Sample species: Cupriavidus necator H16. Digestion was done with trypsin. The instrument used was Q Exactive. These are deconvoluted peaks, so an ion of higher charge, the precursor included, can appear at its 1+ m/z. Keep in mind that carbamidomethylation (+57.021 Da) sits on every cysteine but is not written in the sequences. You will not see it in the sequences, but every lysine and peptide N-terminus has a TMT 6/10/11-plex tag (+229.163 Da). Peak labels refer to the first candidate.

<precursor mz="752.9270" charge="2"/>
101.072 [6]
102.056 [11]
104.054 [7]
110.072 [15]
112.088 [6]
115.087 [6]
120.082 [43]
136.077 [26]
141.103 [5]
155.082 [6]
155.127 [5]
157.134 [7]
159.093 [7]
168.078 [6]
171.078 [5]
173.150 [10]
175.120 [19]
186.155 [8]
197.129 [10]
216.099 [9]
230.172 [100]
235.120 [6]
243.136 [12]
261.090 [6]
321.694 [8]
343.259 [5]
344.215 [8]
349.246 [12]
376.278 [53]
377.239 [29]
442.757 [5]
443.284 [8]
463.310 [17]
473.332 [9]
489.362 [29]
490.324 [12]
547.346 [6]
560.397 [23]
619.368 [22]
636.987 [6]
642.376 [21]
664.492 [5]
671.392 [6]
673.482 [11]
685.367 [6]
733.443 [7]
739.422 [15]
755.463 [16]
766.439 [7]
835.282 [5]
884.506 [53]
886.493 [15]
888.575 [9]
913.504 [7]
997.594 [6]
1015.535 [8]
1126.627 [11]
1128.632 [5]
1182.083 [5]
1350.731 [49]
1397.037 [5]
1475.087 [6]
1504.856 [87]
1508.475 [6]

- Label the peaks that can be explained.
  102.06: imm. E | 120.08: imm. F | 230.17: intact tag | 349.25: a1 | 376.28: y1 | 377.24: b1 | 463.31: y2 | 490.32: b2 | 619.37: b3 | 739.42: y4 | 766.44: b4 | 886.49: y5 | 913.50: b5 | 1015.54: y6 | 1504.86: precursor

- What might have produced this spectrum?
  * FLQ[Deamidated]FFESK: very strong, 99%